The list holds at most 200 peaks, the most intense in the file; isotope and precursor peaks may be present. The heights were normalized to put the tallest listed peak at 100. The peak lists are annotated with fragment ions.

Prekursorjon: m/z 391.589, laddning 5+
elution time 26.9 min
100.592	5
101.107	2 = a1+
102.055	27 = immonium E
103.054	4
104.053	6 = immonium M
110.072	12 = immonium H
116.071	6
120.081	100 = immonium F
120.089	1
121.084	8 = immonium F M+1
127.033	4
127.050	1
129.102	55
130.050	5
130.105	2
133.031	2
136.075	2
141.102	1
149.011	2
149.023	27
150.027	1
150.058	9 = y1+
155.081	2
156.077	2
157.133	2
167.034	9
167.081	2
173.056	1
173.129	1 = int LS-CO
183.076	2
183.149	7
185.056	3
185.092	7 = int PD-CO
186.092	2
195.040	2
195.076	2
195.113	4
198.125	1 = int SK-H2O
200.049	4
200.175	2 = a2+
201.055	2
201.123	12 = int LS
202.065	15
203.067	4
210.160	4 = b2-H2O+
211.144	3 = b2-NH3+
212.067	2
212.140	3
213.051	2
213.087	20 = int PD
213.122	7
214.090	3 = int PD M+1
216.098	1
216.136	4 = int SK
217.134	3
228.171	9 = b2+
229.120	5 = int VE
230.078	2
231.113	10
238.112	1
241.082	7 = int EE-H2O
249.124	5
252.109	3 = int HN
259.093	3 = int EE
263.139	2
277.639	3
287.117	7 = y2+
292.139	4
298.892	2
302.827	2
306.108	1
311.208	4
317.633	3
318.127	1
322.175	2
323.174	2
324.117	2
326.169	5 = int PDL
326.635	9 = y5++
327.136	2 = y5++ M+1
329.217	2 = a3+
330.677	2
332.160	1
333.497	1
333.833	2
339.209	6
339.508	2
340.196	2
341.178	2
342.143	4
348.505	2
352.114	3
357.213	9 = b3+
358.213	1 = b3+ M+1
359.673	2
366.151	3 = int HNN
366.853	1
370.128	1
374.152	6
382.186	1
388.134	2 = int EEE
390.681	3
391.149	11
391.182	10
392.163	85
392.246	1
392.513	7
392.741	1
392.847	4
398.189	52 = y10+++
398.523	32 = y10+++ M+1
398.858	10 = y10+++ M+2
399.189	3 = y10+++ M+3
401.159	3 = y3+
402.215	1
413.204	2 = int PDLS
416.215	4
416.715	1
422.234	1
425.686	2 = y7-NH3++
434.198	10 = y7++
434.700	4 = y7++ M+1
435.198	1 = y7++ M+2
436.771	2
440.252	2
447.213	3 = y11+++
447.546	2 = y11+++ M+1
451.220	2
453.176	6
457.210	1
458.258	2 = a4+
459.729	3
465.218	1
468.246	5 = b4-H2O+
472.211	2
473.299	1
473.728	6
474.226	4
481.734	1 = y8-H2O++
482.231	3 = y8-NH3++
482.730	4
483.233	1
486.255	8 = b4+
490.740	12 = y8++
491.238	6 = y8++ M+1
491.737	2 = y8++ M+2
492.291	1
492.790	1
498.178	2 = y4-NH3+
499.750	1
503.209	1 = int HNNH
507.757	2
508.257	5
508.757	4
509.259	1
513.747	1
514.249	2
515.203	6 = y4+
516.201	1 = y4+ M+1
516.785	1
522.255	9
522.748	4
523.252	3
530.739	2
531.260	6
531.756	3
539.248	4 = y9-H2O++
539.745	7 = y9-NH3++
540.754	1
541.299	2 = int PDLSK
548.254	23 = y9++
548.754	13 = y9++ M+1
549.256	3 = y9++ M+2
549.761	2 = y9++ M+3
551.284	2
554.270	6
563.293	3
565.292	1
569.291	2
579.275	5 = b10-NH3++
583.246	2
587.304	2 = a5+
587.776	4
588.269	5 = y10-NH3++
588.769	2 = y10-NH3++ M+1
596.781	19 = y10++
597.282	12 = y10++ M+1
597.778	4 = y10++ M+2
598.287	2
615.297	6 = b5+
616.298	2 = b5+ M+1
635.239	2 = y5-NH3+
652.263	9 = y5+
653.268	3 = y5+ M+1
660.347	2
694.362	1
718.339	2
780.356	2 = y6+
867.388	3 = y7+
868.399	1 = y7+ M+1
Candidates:
1. KVEEEFPDLSKHNNHM (confidence 99%)
Mods: none
Explained intensity: 53%
Backbone bonds with an ion: 14 of 15
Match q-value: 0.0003
Source protein: creatine kinase (C7ASM1)
Residues: 15-30
Observed mass: 1952.909 Da

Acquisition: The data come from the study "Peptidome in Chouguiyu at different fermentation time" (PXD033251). The biological source of the sample is Siniperca chuatsi. Recorded for this sample: material: fermented fish (Chouguiyu); treatment: spontaneous fermentation; time: 8 days fermentation; extract: peptide extract (0.01 M HCl, ethanol deproteinised). The samples were not digested with a protease. The peptide ions were fragmented by HCD; the mass spectrometer was Q Exactive HF.